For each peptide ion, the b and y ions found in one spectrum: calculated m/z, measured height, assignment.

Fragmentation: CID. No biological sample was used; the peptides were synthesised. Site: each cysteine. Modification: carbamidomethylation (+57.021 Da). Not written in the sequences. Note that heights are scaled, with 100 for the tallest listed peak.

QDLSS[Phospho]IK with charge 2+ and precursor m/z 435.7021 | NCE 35
> mass = 147.113; relInt = 6; ann = y1
> mass = 244.093; relInt = 3; ann = b2
> mass = 260.197; relInt = 7; ann = y2
> mass = 314.159; relInt = 3; ann = y5++
> mass = 357.177; relInt = 3; ann = b3
> mass = 371.673; relInt = 9; ann = y6++
> mass = 427.195; relInt = 100; ann = y3
> mass = 444.209; relInt = 1; ann = b4
> mass = 514.227; relInt = 14; ann = y4
> mass = 611.207; relInt = 7; ann = b5
> mass = 627.311; relInt = 6; ann = y5
> mass = 724.291; relInt = 12; ann = b6
> mass = 742.338; relInt = 3; ann = y6

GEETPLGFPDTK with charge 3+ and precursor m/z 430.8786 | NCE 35
> mass = 147.113; relInt = 2; ann = y1
> mass = 187.071; relInt = 17; ann = b2
> mass = 230.624; relInt = 43; ann = y4++
> mass = 248.160; relInt = 2; ann = y2
> mass = 304.158; relInt = 13; ann = y5++
> mass = 316.114; relInt = 6; ann = b3
> mass = 332.669; relInt = 19; ann = y6++
> mass = 363.187; relInt = 3; ann = y3
> mass = 389.211; relInt = 3; ann = y7++
> mass = 417.162; relInt = 24; ann = b4
> mass = 437.737; relInt = 12; ann = y8++
> mass = 460.240; relInt = 100; ann = y4
> mass = 488.261; relInt = 9; ann = y9++
> mass = 514.214; relInt = 55; ann = b5
> mass = 552.782; relInt = 26; ann = y10++
> mass = 607.309; relInt = 13; ann = y5
> mass = 617.304; relInt = 1; ann = y11++
> mass = 627.298; relInt = 22; ann = b6
> mass = 664.330; relInt = 66; ann = y6
> mass = 684.320; relInt = 42; ann = b7
> mass = 831.388; relInt = 15; ann = b8
> mass = 874.467; relInt = 1; ann = y8

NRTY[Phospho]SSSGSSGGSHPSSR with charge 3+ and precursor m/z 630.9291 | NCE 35
> mass = 223.622; relInt = 1; ann = y4++
> mass = 262.151; relInt = 1; ann = y2
> mass = 271.151; relInt = 3; ann = b2
> mass = 292.151; relInt = 4; ann = y5++
> mass = 308.118; relInt = 1; ann = b4++
> mass = 335.667; relInt = 2; ann = y6++
> mass = 349.183; relInt = 3; ann = y3
> mass = 351.634; relInt = 1; ann = b5++
> mass = 364.178; relInt = 4; ann = y7++
> mass = 392.688; relInt = 15; ann = y8++
> mass = 436.204; relInt = 13; ann = y9++
> mass = 446.236; relInt = 100; ann = y4
> mass = 479.720; relInt = 1; ann = y10++
> mass = 508.231; relInt = 12; ann = y11++
> mass = 510.693; relInt = 3; ann = b9++
> mass = 551.747; relInt = 8; ann = y12++
> mass = 554.209; relInt = 4; ann = b10++
> mass = 582.719; relInt = 7; ann = b11++
> mass = 583.295; relInt = 11; ann = y5
> mass = 595.263; relInt = 12; ann = y13++
> mass = 611.230; relInt = 10; ann = b12++
> mass = 615.229; relInt = 7; ann = b4
> mass = 654.746; relInt = 1; ann = b13++
> mass = 702.261; relInt = 3; ann = b5
> mass = 723.276; relInt = 21; ann = b14++
> mass = 727.348; relInt = 15; ann = y7
> mass = 760.294; relInt = 2; ann = y15++
> mass = 771.802; relInt = 4; ann = b15++
> mass = 784.370; relInt = 24; ann = y8
> mass = 789.293; relInt = 5; ann = b6
> mass = 810.818; relInt = 7; ann = y16++
> mass = 815.318; relInt = 4; ann = b16++
> mass = 858.834; relInt = 6; ann = b17++
> mass = 871.402; relInt = 12; ann = y9
> mass = 876.325; relInt = 3; ann = b7
> mass = 933.346; relInt = 4; ann = b8
> mass = 958.434; relInt = 1; ann = y10
> mass = 1015.455; relInt = 3; ann = y11
> mass = 1107.410; relInt = 2; ann = b10
> mass = 1164.432; relInt = 2; ann = b11
> mass = 1221.453; relInt = 3; ann = b12
> mass = 1308.485; relInt = 2; ann = b13

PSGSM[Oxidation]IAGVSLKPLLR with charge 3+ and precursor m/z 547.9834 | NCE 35
> mass = 175.119; relInt = 2; ann = y1
> mass = 185.092; relInt = 4; ann = b2
> mass = 201.147; relInt = 3; ann = y3++
> mass = 242.114; relInt = 1; ann = b3
> mass = 249.674; relInt = 1; ann = y4++
> mass = 313.721; relInt = 2; ann = y5++
> mass = 329.146; relInt = 2; ann = b4
> mass = 370.263; relInt = 1; ann = y6++
> mass = 401.287; relInt = 2; ann = y3
> mass = 413.779; relInt = 13; ann = y7++
> mass = 463.313; relInt = 3; ann = y8++
> mass = 476.181; relInt = 6; ann = b5
> mass = 491.824; relInt = 11; ann = y9++
> mass = 498.340; relInt = 38; ann = y4
> mass = 527.343; relInt = 87; ann = y10++
> mass = 583.885; relInt = 7; ann = y11++
> mass = 589.265; relInt = 7; ann = b6
> mass = 621.332; relInt = 2; ann = b13++
> mass = 626.435; relInt = 9; ann = y5
> mass = 657.402; relInt = 8; ann = y12++
> mass = 660.302; relInt = 6; ann = b7
> mass = 677.874; relInt = 1; ann = b14++
> mass = 700.918; relInt = 10; ann = y13++
> mass = 717.324; relInt = 5; ann = b8
> mass = 729.429; relInt = 41; ann = y14++
> mass = 734.416; relInt = 2; ann = b15++
> mass = 739.519; relInt = 5; ann = y6
> mass = 772.945; relInt = 100; ann = y15++
> mass = 816.392; relInt = 4; ann = b9
> mass = 826.551; relInt = 10; ann = y7
> mass = 903.424; relInt = 3; ann = b10
> mass = 982.641; relInt = 5; ann = y9
> mass = 1016.508; relInt = 3; ann = b11
> mass = 1053.678; relInt = 2; ann = y10

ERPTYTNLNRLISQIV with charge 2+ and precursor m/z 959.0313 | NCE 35
> mass = 286.151; relInt = 3; ann = b2
> mass = 585.354; relInt = 1; ann = y10++
> mass = 623.320; relInt = 5; ann = b10++
> mass = 647.315; relInt = 2; ann = b5
> mass = 672.429; relInt = 1; ann = y6
> mass = 679.862; relInt = 3; ann = b11++
> mass = 736.404; relInt = 4; ann = b12++
> mass = 748.362; relInt = 3; ann = b6
> mass = 779.920; relInt = 4; ann = b13++
> mass = 828.530; relInt = 3; ann = y7
> mass = 843.950; relInt = 21; ann = b14++
> mass = 862.405; relInt = 4; ann = b7
> mass = 894.510; relInt = 100; ann = y15++
> mass = 900.492; relInt = 32; ann = b15++
> mass = 942.573; relInt = 4; ann = y8
> mass = 975.489; relInt = 2; ann = b8
> mass = 1055.657; relInt = 3; ann = y9
> mass = 1089.532; relInt = 3; ann = b9
> mass = 1169.700; relInt = 5; ann = y10
> mass = 1270.748; relInt = 6; ann = y11
> mass = 1433.811; relInt = 4; ann = y12
> mass = 1631.911; relInt = 30; ann = y14

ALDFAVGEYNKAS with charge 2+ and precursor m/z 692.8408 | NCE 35
> mass = 300.155; relInt = 3; ann = b3
> mass = 305.182; relInt = 2; ann = y3
> mass = 419.225; relInt = 5; ann = y4
> mass = 447.224; relInt = 2; ann = b4
> mass = 518.261; relInt = 13; ann = b5
> mass = 543.267; relInt = 2; ann = y10++
> mass = 582.288; relInt = 11; ann = y5
> mass = 600.780; relInt = 3; ann = y11++
> mass = 604.801; relInt = 24; ann = b11++
> mass = 617.329; relInt = 47; ann = b6
> mass = 640.320; relInt = 100; ann = b12++
> mass = 657.322; relInt = 2; ann = y12++
> mass = 674.351; relInt = 13; ann = b7
> mass = 711.331; relInt = 4; ann = y6
> mass = 768.352; relInt = 27; ann = y7
> mass = 803.393; relInt = 11; ann = b8
> mass = 867.421; relInt = 11; ann = y8
> mass = 938.458; relInt = 6; ann = y9
> mass = 966.457; relInt = 5; ann = b9
> mass = 1080.500; relInt = 7; ann = b10
> mass = 1085.526; relInt = 3; ann = y10
> mass = 1200.553; relInt = 3; ann = y11
> mass = 1208.595; relInt = 15; ann = b11
> mass = 1279.632; relInt = 2; ann = b12

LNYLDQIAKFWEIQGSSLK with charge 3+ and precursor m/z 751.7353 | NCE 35
> mass = 260.197; relInt = 8; ann = y2
> mass = 310.174; relInt = 2; ann = y6++
> mass = 347.229; relInt = 19; ann = y3
> mass = 366.716; relInt = 7; ann = y7++
> mass = 391.198; relInt = 5; ann = b3
> mass = 431.237; relInt = 3; ann = y8++
> mass = 434.261; relInt = 14; ann = y4
> mass = 491.282; relInt = 86; ann = y5
> mass = 504.282; relInt = 3; ann = b4
> mass = 524.277; relInt = 26; ann = y9++
> mass = 530.295; relInt = 6; ann = b9++
> mass = 597.811; relInt = 39; ann = y10++
> mass = 603.830; relInt = 9; ann = b10++
> mass = 619.341; relInt = 64; ann = y6
> mass = 661.859; relInt = 8; ann = y11++
> mass = 696.869; relInt = 11; ann = b11++
> mass = 697.377; relInt = 24; ann = y12++
> mass = 732.425; relInt = 84; ann = y7
> mass = 753.919; relInt = 1; ann = y13++
> mass = 761.390; relInt = 22; ann = b12++
> mass = 817.932; relInt = 44; ann = b13++
> mass = 860.451; relInt = 3; ann = b7
> mass = 861.468; relInt = 100; ann = y8
> mass = 875.462; relInt = 30; ann = y15++
> mass = 881.962; relInt = 24; ann = b14++
> mass = 910.473; relInt = 17; ann = b15++
> mass = 931.488; relInt = 10; ann = b8
> mass = 953.989; relInt = 10; ann = b16++
> mass = 997.505; relInt = 20; ann = b17++
> mass = 1013.536; relInt = 42; ann = y17++
> mass = 1047.547; relInt = 48; ann = y9
> mass = 1054.047; relInt = 25; ann = b18++
> mass = 1059.583; relInt = 31; ann = b9
> mass = 1070.557; relInt = 20; ann = y18++
> mass = 1194.615; relInt = 24; ann = y10
> mass = 1206.652; relInt = 22; ann = b10
> mass = 1392.731; relInt = 6; ann = b11
> mass = 1393.747; relInt = 4; ann = y12
> mass = 1521.774; relInt = 3; ann = b12

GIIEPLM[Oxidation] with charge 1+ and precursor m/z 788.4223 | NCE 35
> mass = 279.137; relInt = 9; ann = y2
> mass = 376.190; relInt = 100; ann = y3
> mass = 413.239; relInt = 5; ann = b4
> mass = 505.233; relInt = 17; ann = y4
> mass = 510.292; relInt = 3; ann = b5
> mass = 618.317; relInt = 10; ann = y5
> mass = 623.376; relInt = 26; ann = b6

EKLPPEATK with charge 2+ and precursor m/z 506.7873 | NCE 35
> mass = 258.145; relInt = 9; ann = b2
> mass = 319.198; relInt = 3; ann = y3
> mass = 321.676; relInt = 2; ann = y6++
> mass = 371.229; relInt = 37; ann = b3
> mass = 378.219; relInt = 2; ann = y7++
> mass = 433.735; relInt = 6; ann = b8++
> mass = 442.266; relInt = 13; ann = y8++
> mass = 448.240; relInt = 1; ann = y4
> mass = 468.282; relInt = 3; ann = b4
> mass = 545.293; relInt = 10; ann = y5
> mass = 565.334; relInt = 1; ann = b5
> mass = 642.346; relInt = 100; ann = y6
> mass = 694.377; relInt = 3; ann = b6
> mass = 755.430; relInt = 34; ann = y7
> mass = 866.462; relInt = 3; ann = b8
> mass = 883.525; relInt = 2; ann = y8

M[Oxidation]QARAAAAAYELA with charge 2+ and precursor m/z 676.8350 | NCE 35
> mass = 203.139; relInt = 2; ann = y2
> mass = 276.101; relInt = 1; ann = b2
> mass = 332.182; relInt = 2; ann = y3
> mass = 429.716; relInt = 4; ann = b9++
> mass = 495.245; relInt = 10; ann = y4
> mass = 503.239; relInt = 2; ann = b4
> mass = 511.248; relInt = 8; ann = b10++
> mass = 539.288; relInt = 2; ann = y11++
> mass = 566.282; relInt = 11; ann = y5
> mass = 574.277; relInt = 6; ann = b5
> mass = 575.769; relInt = 90; ann = b11++
> mass = 603.317; relInt = 4; ann = y12++
> mass = 632.311; relInt = 100; ann = b12++
> mass = 637.319; relInt = 8; ann = y6
> mass = 645.314; relInt = 18; ann = b6
> mass = 708.356; relInt = 3; ann = y7
> mass = 716.351; relInt = 10; ann = b7
> mass = 779.393; relInt = 2; ann = y8
> mass = 787.388; relInt = 15; ann = b8
> mass = 850.430; relInt = 1; ann = y9
> mass = 858.425; relInt = 26; ann = b9
> mass = 1006.532; relInt = 1; ann = y10
> mass = 1021.488; relInt = 12; ann = b10
> mass = 1150.531; relInt = 15; ann = b11

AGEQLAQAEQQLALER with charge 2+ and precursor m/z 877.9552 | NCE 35
> mass = 258.108; relInt = 3; ann = b3
> mass = 304.162; relInt = 14; ann = y2
> mass = 386.167; relInt = 6; ann = b4
> mass = 417.246; relInt = 41; ann = y3
> mass = 488.283; relInt = 51; ann = y4
> mass = 499.251; relInt = 16; ann = b5
> mass = 570.288; relInt = 22; ann = b6
> mass = 601.367; relInt = 30; ann = y5
> mass = 698.347; relInt = 26; ann = b7
> mass = 729.425; relInt = 29; ann = y6
> mass = 749.405; relInt = 6; ann = y13++
> mass = 769.384; relInt = 26; ann = b8
> mass = 813.926; relInt = 4; ann = y14++
> mass = 842.437; relInt = 1; ann = y15++
> mass = 857.484; relInt = 39; ann = y7
> mass = 898.427; relInt = 13; ann = b9
> mass = 986.527; relInt = 68; ann = y8
> mass = 1026.485; relInt = 16; ann = b10
> mass = 1057.564; relInt = 100; ann = y9
> mass = 1154.544; relInt = 19; ann = b11
> mass = 1185.622; relInt = 78; ann = y10
> mass = 1256.659; relInt = 76; ann = y11
> mass = 1267.628; relInt = 40; ann = b12
> mass = 1338.665; relInt = 44; ann = b13
> mass = 1369.743; relInt = 18; ann = y12
> mass = 1451.749; relInt = 26; ann = b14
> mass = 1580.792; relInt = 19; ann = b15

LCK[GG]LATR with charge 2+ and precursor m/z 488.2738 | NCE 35
> mass = 175.119; relInt = 12; ann = y1
> mass = 274.122; relInt = 17; ann = b2
> mass = 276.167; relInt = 16; ann = y2
> mass = 315.176; relInt = 2; ann = b4++
> mass = 347.204; relInt = 27; ann = y3
> mass = 351.716; relInt = 5; ann = y5++
> mass = 401.218; relInt = 3; ann = b6++
> mass = 431.732; relInt = 100; ann = y6++
> mass = 460.288; relInt = 55; ann = y4
> mass = 516.260; relInt = 17; ann = b3
> mass = 629.344; relInt = 14; ann = b4
> mass = 700.381; relInt = 12; ann = b5
> mass = 702.426; relInt = 77; ann = y5
> mass = 801.429; relInt = 7; ann = b6
> mass = 862.456; relInt = 8; ann = y6